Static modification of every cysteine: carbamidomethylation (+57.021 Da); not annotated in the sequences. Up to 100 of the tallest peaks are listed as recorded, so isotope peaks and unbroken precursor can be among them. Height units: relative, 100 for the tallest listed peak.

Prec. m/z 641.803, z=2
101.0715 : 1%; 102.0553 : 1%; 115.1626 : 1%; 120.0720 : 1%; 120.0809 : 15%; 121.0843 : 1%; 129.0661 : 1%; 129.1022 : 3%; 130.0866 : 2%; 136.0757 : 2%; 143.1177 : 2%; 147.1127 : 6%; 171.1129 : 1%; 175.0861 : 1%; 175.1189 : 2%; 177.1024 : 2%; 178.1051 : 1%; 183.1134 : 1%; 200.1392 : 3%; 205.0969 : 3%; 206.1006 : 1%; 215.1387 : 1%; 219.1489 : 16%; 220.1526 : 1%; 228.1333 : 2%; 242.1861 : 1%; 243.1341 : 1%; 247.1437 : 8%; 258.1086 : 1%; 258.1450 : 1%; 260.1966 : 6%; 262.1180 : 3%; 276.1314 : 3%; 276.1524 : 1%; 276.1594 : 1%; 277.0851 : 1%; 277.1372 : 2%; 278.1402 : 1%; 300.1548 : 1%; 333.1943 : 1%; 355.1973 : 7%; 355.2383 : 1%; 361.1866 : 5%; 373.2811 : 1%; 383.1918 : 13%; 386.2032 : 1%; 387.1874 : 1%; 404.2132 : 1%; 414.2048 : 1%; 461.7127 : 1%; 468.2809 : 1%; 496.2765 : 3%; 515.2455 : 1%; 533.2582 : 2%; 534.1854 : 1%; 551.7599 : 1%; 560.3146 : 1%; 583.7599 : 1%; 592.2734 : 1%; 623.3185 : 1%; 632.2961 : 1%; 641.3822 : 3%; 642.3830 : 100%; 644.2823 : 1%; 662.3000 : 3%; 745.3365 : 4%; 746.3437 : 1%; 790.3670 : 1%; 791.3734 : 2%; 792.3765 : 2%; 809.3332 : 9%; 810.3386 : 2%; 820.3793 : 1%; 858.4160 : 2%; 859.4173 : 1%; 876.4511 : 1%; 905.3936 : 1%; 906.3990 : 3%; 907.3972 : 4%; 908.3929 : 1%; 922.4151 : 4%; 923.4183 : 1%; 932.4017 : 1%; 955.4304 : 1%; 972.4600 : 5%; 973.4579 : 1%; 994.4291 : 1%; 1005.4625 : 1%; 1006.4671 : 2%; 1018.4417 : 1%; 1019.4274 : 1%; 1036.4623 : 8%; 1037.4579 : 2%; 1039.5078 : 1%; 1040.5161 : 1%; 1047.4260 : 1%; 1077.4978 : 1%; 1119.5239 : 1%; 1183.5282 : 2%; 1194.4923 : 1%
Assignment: VFNIM[+15.9949]EEQEK
Confidence in the match: 99%
Mods: oxidation on M5 | Monoisotopic mass: 1281.5911 Da | Protein match: Histidine--tRNA ligase, cytoplasmic (AXG93_3415s1320, A0A176WGV7) | Residues: 886-895 | Organism: Marchantia polymorpha | Observed mass: 1281.591 Da
Peak labels: 147.1127 -> y(1) | 276.1524 -> y(2) | 404.2132 -> y(3) | 533.2582 -> y(4) | 662.3000 -> y(5) | 809.3332 -> y(6) | 922.4151 -> y(7) | 461.7127 -> y(7) 2+ | 1036.4623 -> y(8) | 1183.5282 -> y(9) | 592.2734 -> y(9) 2+ | 247.1437 -> b(2) | 361.1866 -> b(3) | 129.1022 -> y(1)-H2O | 130.0866 -> y(1)-NH3 | 258.1450 -> y(2)-H2O | 386.2032 -> y(3)-H2O | 387.1874 -> y(3)-NH3 | 515.2455 -> y(4)-H2O | 644.2823 -> y(5)-H2O | 745.3365 -> y(6)-CH4SO | 858.4160 -> y(7)-CH4SO | 905.3936 -> y(7)-NH3 | 972.4600 -> y(8)-CH4SO | 1018.4417 -> y(8)-H2O | 1019.4274 -> y(8)-NH3 | 1119.5239 -> y(9)-CH4SO | 583.7599 -> y(9)-NH3 2+ | 219.1489 -> a(2) | 333.1943 -> a(3) | 200.1392 -> int NI-CO | 228.1333 -> int NI | 258.1086 -> int EQ | 262.1180 -> int FN | 277.0851 -> int M[+15.9949]E | 534.1854 -> int M[+15.9949]EEQ | 101.0715 -> imm Q | 102.0553 -> imm E | 120.0809 -> imm F | 121.0843 -> imm F iso1 | 220.1526 -> a(2) iso1 | 746.3437 -> y(6)-CH4SO iso1 | 810.3386 -> y(6) iso1 | 859.4173 -> y(7)-CH4SO iso1 | 923.4183 -> y(7) iso1 | 973.4579 -> y(8)-CH4SO iso1 | 1037.4579 -> y(8) iso1

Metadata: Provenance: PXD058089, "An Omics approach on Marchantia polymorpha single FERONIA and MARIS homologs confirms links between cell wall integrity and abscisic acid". The biological source of the sample is Marchantia polymorpha. Sample conditions: run type: fraction series; material: thallus with rhizoids; pooled conditions: Tak-1, Tak-2, Mpfer-1, Mpmri-1; extract: strong cation exchange fractionation; fraction: SCX fraction 5. The protein sample was treated with trypsin for digestion. Run on Q Exactive Plus, fragmented with HCD.